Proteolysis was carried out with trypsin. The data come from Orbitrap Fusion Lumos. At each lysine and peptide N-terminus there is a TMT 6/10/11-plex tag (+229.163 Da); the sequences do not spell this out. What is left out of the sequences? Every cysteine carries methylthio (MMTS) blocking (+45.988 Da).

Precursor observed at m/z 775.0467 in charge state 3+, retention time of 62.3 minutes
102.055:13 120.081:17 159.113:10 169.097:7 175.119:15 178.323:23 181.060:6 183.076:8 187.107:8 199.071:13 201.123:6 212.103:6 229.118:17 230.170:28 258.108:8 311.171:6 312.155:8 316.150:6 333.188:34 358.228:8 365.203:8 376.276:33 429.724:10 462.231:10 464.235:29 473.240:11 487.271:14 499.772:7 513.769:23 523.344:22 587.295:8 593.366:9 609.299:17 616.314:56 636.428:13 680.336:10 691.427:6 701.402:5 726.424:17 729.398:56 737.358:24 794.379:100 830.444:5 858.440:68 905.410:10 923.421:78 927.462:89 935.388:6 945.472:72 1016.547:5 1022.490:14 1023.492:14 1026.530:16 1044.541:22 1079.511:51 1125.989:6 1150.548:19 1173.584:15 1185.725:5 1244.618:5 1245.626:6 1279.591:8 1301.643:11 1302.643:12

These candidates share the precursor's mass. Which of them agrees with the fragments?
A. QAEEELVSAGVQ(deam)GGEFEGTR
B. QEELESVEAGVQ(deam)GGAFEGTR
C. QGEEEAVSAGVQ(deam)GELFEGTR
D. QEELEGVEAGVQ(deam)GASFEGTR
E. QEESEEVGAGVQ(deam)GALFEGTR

B. A count of matched b and y ions gives 5 for A, 22 for B, 5 for C, 9 for D and 7 for E.

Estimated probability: 0.99
Identified fragments: 102.055 imm E | 120.081 imm F | 159.113 internal SV-CO | 169.097 internal SV-H2O | 175.119 y1 | 187.107 internal SV | 201.123 internal VE-CO | 229.118 internal VE | 230.170 tag ion | 258.108 internal EAG | 316.150 internal ESV | 333.188 y3 | 358.228 b1 | 462.231 y4 | 487.271 b2 | 609.299 y5 | 616.314 b3 | 680.336 y6 | 701.402 a4 | 729.398 b4 | 737.358 y7 | 794.379 y8 | 830.444 a5 | 858.440 b5 | 905.410 y9-H2O | 923.421 y9 | 927.462 b6-H2O | 945.472 b6 | 1016.547 a7 | 1022.490 y10 | 1023.492 y10 13C | 1026.530 b7-H2O | 1044.541 b7 | 1079.511 y11 | 1150.548 y12 | 1173.584 b8 | 1244.618 b9 | 1245.626 b9 13C | 1279.591 y13 | 1301.643 b10 | 1302.643 b10 13C